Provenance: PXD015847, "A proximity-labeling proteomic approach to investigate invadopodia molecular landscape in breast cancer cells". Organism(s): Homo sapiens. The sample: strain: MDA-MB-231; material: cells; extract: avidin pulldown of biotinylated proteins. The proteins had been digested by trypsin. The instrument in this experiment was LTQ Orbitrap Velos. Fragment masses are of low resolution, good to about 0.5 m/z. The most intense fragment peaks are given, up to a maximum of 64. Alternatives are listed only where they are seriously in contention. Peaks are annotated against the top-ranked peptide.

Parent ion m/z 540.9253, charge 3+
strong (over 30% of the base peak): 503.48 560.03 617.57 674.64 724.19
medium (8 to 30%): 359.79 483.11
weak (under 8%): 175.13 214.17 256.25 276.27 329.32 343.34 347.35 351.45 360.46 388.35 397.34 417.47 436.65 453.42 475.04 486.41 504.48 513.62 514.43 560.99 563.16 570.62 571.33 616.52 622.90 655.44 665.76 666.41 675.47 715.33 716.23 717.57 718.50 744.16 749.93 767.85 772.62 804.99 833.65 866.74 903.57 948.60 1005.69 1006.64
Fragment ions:
- y3 +ATR, 347.35
- y5 +WK[Carbamidomethyl], 718.50
- y5^2+, 359.79
- y6^2+ +D, 417.47
- y7 +D, 948.60
- y7^2+, 475.04
- y8 +G, 1005.69
- y9^2+ +I, 560.03
- y10^2+ +D, 617.57
- y11^2+ +N, 674.64
- y12^3+ +V, 483.11
- y13^2+ +S, 767.85
- b6, 616.52
- b9 +GDD, 903.57
- y3-18, 329.32
- b3-18, 256.25
- b5-17, 486.41
- b7-18, 655.44
- y8^2+ or b5, 503.48
- y12^2+ or b13^2+, 724.19
- y8 isotope, 1006.64
Top hit: SSVNDIGDDWK[Carbamidomethyl]ATR (favoured, 70%)
Precursor neutral mass: 1619.754 Da